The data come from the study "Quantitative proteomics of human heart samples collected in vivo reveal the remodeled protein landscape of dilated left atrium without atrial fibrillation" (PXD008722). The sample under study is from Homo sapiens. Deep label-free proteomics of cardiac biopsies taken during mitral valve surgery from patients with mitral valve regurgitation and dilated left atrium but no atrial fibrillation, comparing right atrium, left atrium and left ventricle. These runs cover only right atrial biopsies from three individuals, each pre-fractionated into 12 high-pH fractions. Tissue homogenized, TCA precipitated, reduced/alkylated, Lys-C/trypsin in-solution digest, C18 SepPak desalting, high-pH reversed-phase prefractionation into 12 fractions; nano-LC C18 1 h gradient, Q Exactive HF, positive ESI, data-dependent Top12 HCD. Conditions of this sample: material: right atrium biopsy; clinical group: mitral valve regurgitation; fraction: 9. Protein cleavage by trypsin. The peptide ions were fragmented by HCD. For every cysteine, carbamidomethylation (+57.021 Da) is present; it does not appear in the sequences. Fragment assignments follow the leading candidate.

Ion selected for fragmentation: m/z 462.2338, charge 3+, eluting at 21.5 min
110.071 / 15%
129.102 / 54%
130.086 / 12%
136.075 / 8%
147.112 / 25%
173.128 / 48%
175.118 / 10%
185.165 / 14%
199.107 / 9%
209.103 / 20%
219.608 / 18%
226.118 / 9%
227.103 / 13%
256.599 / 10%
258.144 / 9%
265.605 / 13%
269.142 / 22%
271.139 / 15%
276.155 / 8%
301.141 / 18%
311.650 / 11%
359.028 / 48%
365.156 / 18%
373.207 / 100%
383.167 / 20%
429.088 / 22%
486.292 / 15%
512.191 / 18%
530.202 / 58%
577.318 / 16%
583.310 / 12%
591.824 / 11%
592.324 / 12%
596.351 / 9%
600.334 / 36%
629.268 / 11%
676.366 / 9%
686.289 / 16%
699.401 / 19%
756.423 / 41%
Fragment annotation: y1 (147.112), y2 (276.155), y3 (373.207), y4 (486.292), y5 (600.334), y6 (699.401), y7 (756.423), b2 (209.103), b4 (383.167), b5 (530.202), b5++ (265.605), b6 (629.268), b7 (686.289), y1-H2O (129.102), y1-NH3 (130.086), y2-H2O (258.144), y5-NH3 (583.310), b4-H2O (365.156), b5-H2O (512.191), b5-H2O++ (256.599), int. PQ(+0.98)-CO (199.107), int. PQ(+0.98) (227.103), int. GVN (271.139), immonium H (110.071)
Candidate: AHSSM(+15.99)VGVNLPQ(+0.98)K
Est. probability: 0.99
Modifications: oxidation on M5 and deamidation on Q12
Elemental formula: C58H97N17O20S
Calculated mass: 1383.6817 Da
Error: -1.5 ppm
Share of listed intensity explained: 67%
Species: Homo sapiens
Neutral mass: 1383.680 Da